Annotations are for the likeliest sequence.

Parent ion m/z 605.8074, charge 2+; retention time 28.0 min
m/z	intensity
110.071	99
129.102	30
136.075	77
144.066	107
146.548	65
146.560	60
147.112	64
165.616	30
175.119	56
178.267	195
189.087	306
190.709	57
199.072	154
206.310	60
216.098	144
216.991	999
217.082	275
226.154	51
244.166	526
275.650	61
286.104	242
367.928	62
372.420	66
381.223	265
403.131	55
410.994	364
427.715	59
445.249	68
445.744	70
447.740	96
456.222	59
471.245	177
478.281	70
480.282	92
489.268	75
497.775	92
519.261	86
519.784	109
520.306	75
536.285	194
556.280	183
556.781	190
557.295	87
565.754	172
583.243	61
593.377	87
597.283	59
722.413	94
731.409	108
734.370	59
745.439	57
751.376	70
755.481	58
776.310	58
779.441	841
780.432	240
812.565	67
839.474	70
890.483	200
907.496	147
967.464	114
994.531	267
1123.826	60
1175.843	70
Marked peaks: y1 +K 147.11; y2 +P 244.17; y3 +H 381.22; y5 +LV 593.38; y6 +E 722.41; y7 +G 779.44; y8 +Q 907.50; y9 +S 994.53; y9²⁺ 497.78; b2 +DT 217.08; y1-H2O 129.10; y2-H2O 226.15; y8-NH3 890.48; y8-H2O²⁺ 445.25; y8-NH3²⁺ 445.74; b2-H2O 199.07; b3-H2O 286.10; a2 189.09; parent-NH3²⁺ 597.28; int. SQ 216.10; immonium H 110.07
Matches:
  DTSQGELVHPK | near certain
PTMs: none; Calculated monoisotopic mass: 1209.5990 Da; Precursor error: +1.1 ppm; Protein match: Heterochromatin protein 1-binding protein 3 (HP1BP3, Q5SSJ5)

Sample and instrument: Sample from Homo sapiens. Conditions of this sample: clinical group: acute myeloid leukemia; extract: HLA-bound peptides (immunoprecipitation). The spectra come from peptides that were not subjected to protease digestion. The experiment used HCD for fragmentation.